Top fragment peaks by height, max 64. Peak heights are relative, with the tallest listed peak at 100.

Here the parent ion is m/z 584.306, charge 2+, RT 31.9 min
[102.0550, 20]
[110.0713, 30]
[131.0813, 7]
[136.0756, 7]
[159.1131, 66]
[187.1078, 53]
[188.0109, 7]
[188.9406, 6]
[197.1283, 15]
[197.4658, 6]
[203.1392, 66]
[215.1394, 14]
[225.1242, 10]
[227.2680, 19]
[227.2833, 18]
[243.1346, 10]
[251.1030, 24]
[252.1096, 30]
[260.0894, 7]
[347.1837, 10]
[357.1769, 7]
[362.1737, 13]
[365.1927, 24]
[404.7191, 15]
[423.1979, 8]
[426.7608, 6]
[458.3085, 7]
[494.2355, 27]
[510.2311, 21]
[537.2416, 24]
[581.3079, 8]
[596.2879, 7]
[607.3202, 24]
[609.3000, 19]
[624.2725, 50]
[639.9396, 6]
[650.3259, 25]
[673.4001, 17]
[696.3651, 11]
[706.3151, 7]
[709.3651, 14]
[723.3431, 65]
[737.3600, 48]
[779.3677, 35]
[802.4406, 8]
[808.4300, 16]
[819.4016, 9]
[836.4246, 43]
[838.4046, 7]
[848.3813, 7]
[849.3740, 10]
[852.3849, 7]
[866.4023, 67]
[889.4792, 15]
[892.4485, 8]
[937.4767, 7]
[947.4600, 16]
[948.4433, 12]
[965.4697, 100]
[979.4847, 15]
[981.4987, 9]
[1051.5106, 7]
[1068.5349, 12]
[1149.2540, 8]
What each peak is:
- y2, 203.1392
- y6, 696.3651
- y9, 981.4987
- y10, 1068.5349
- b2, 187.1078
- b6, 609.3000
- b7, 723.3431
- b7++, 362.1737
- b8, 836.4246
- b9, 965.4697
- y10-NH3, 1051.5106
- b7-NH3, 706.3151
- b8-NH3, 819.4016
- b9-H2O, 947.4600
- b9-NH3, 948.4433
- a2, 159.1131
- a6, 581.3079
- a8, 808.4300
- a9, 937.4767
- internal-IE-CO, 215.1394
- internal-IE-H2O, 225.1242
- internal-IE, 243.1346
- internal-HN, 252.1096
- internal-SGD, 260.0894
- internal-NIE, 357.1769
- internal-IHN, 365.1927
- internal-GDIH, 423.1979
- internal-HNIE, 494.2355
- immonium E, 102.0550
- immonium H, 110.0713
Interpretation: VSGDIHNIELA
P(correct): 99%
PTMs: none; Monoisotopic mass: 1166.5932 Da; Share of listed intensity explained: 56%; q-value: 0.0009; Observed mass: 1166.597 Da; Order not shown by the fragments: G3-I5, L10-A11

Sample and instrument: For digestion, trypsin was used. The fragments were produced by HCD.